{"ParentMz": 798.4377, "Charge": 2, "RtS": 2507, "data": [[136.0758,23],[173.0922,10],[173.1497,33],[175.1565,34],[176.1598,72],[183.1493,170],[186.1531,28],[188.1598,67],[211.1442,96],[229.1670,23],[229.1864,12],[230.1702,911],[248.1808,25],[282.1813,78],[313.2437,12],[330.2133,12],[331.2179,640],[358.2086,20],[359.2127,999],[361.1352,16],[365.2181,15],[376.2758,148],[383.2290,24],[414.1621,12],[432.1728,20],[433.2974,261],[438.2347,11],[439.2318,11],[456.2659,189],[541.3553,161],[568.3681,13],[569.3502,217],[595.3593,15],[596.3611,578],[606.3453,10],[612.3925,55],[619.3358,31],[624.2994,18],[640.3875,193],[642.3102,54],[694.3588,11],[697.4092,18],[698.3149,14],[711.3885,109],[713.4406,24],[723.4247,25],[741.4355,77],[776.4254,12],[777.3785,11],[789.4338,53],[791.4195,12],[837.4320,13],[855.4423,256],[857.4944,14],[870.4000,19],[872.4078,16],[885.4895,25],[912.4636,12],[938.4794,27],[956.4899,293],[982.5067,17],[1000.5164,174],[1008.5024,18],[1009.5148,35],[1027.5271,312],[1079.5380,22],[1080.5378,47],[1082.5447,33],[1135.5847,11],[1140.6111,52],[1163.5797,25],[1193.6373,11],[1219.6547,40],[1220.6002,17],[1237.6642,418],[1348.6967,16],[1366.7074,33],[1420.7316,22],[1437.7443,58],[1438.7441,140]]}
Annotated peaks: 376.2758 y(1)+ +K[+229.1629] | 433.2974 y(2)+ +G | 596.3611 y(3)+ +Y | 711.3885 y(4)+ +D | 855.4423 y(6)+ +GS | 956.4899 y(7)+ +T | 1027.5271 y(8)+ +A | 1140.6111 y(9)+ +I | 1237.6642 y(10)+ +P | 619.3358 y(10)++ | 359.2127 b(1)+ +[+229.1629]-E | 456.2659 b(2)+ +P | 569.3502 b(3)+ +I | 640.3875 b(4)+ +A | 741.4355 b(5)+ +T | 885.4895 b(7)+ +GS | 1000.5164 b(8)+ +D | 1163.5797 b(9)+ +Y | 1220.6002 b(10)+ +G | 694.3588 y(4)-NH3+ | 837.4320 y(6)-H2O+ | 938.4794 y(7)-H2O+ | 1009.5148 y(8)-H2O+ | 1219.6547 y(10)-H2O+ | 723.4247 b(5)-H2O+ | 982.5067 b(8)-H2O+ | 331.2179 a(1)+ | 541.3553 a(3)+ | 612.3925 a(4)+ | 713.4406 a(5)+ | 857.4944 a(7)+ | 1135.5847 a(9)+ | 789.4338 prec-H2O++ | 173.0922 internal AT | 183.1493 internal PI-CO | 211.1442 internal PI | 282.1813 internal PIA | 361.1352 internal TGSD | 383.2290 internal PIAT | 136.0758 Imm-Y | 230.1702 whole tag
Interpretation: [+229.1629]-EPIATGSDYGK[+229.1629]
ID confidence: very strong, 99%
Formula: C65[13C]8H116N14[15N]2O23 | Calculated mass: 1594.8608 Da | Mass error: +0.0 ppm | Share of listed intensity explained: 87% | Cleavages seen: 9 of 10 | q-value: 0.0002 | Protein's organism: Drosophila melanogaster | Neutral mass: 1594.861 Da | Residues the ladder does not order: G6-S7

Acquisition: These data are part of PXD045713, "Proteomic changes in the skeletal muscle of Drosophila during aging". Organism: Drosophila melanogaster. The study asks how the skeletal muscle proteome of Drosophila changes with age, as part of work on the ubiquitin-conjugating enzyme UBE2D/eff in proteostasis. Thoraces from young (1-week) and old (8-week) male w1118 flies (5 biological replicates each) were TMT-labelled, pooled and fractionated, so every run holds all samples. Experimental condition: run type: fraction series; strain: w1118; material: thorax (skeletal muscle), male; mixed conditions: age 1 week and 8 weeks; fraction: 8. The proteins had been digested by trypsin. Setup: Orbitrap Fusion, HCD.